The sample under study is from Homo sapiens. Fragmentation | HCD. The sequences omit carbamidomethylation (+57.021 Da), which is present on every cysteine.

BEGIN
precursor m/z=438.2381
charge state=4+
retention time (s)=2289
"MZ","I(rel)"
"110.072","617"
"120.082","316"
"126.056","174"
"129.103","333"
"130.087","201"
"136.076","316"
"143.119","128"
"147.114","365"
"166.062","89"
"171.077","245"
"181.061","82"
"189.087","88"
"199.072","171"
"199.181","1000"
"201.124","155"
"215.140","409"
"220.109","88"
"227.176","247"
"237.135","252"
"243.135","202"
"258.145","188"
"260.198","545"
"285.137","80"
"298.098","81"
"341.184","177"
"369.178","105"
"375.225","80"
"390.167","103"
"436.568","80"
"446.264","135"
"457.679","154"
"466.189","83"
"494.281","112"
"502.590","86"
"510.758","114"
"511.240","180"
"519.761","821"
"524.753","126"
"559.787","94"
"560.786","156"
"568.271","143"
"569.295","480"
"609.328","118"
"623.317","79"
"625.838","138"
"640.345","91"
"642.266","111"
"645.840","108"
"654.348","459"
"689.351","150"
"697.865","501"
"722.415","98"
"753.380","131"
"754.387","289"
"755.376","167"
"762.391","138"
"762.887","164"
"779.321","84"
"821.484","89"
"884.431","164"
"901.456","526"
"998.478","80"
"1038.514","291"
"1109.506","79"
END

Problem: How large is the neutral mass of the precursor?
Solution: Neutral mass = 4 × (m/z − 1.00728) = 1748.923 Da.

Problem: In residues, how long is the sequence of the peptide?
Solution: 15 residues.

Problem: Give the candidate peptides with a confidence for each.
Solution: LLESGLVHFNENHIK
P(correct): 99%

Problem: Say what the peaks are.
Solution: 110.072: imm. H; 120.082: imm. F; 129.103: y1-18; 130.087: y1-17; 147.114: y1; 199.181: a2; 215.140: int. LE-28; 227.176: b2; 237.135: int. VH; 243.135: int. LE; 258.145: int. SGL; 260.198: y2; 285.137: int. HF; 436.568: y11(3+); 510.758: y8-18(2+); 519.761: y8(2+); 560.786: y9-17(2+); 569.295: y9(2+); 623.317: y5-17; 625.838: y10(2+); 640.345: y5; 645.840: y11-17(2+); 654.348: y11(2+); 689.351: y12-17(2+); 697.865: y12(2+); 753.380: y13-18(2+); 754.387: y6; 762.391: y13(2+); 762.887: y13(2+)+i; 884.431: y7-17; 901.456: y7; 1038.514: y8

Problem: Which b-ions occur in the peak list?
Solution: b2.